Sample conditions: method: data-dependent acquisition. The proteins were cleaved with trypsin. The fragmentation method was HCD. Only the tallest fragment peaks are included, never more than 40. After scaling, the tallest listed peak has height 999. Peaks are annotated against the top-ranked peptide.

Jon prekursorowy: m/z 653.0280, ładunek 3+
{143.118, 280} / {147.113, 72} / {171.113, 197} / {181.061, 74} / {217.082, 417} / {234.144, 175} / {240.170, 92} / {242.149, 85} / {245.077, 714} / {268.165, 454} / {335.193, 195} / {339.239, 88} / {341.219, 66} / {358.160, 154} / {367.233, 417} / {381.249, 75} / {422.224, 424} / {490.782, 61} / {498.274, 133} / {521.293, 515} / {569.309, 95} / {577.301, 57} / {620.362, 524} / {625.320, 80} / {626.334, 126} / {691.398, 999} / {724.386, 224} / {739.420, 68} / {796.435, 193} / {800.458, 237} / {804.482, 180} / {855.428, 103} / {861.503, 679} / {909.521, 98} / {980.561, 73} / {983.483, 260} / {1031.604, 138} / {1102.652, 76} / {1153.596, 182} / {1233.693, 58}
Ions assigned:
147.11  y1 +K
234.14  y2 +S
335.19  y3 +T
422.22  y4 +S
521.29  y5 +V
620.36  y6 +V
691.40  y7 +A
804.48  y8 +I
861.50  y9 +G
1031.60  y11 +GL
1102.65  y12 +A
1233.69  y13 +M
800.46  y16^2+ +PK[Acetyl]V
245.08  b2 +DE
358.16  b3 +L
625.32  b5 +PK[Acetyl]
724.39  b6 +V
855.43  b7 +M
983.48  b9 +AG
1153.60  b11 +LG
577.30  b11^2+
217.08  a2
171.11  int GL
240.17  int PK[Acetyl]-CO
242.15  int AGL
268.17  int PK[Acetyl]
341.22  int GLGI
367.23  int PK[Acetyl]V
381.25  int LPK[Acetyl]
498.27  int PK[Acetyl]VM
569.31  int PK[Acetyl]VMA
626.33  int PK[Acetyl]VMAG
143.12  immonium K(ac)
Peptide: DELPK[Acetyl]VMAGLGIAVVSTSK
Probability correct: 85%
Competing matches: none of these (15%)
PTMs: acetylation on K5
Monoisotopic mass: 1956.0602 Da
Matched intensity: 93%
Backbone bonds with an ion: 16 of 18
Order not fixed by the main ion series: D1-E2, P4-K5